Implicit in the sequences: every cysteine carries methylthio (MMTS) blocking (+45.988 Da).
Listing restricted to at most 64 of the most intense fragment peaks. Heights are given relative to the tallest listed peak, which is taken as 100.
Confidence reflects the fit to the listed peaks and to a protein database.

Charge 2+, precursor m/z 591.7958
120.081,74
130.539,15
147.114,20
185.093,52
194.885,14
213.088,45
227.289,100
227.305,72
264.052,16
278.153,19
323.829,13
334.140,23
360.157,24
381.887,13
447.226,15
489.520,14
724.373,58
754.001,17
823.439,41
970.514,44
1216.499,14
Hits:
  DPFVDAFLMK, 0.99
Error: -1.7 ppm
Matched intensity: 59%
Bond coverage: 5 of 9
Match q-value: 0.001
Observed mass: 1181.577 Da
Ion assignments:
120.081 → F immonium
147.114 → y1
185.093 → a2
213.088 → b2
278.153 → y2
334.140 → int(DAF)
360.157 → b3
447.226 → int(DAFL)
724.373 → y6
823.439 → y7
970.514 → y8

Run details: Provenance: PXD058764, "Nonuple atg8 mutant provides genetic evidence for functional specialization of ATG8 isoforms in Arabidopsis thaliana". Sampled organism(s): Arabidopsis thaliana. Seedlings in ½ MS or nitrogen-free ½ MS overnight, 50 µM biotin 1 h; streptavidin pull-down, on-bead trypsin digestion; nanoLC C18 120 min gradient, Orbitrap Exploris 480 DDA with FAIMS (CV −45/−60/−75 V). Conditions of this sample: strain: Col-0; material: seedlings, 7-day-old; extract: streptavidin pull-down of biotinylated proteins, on-bead trypsin digest. Enzyme: trypsin. These are HCD spectra acquired on Orbitrap Exploris 480.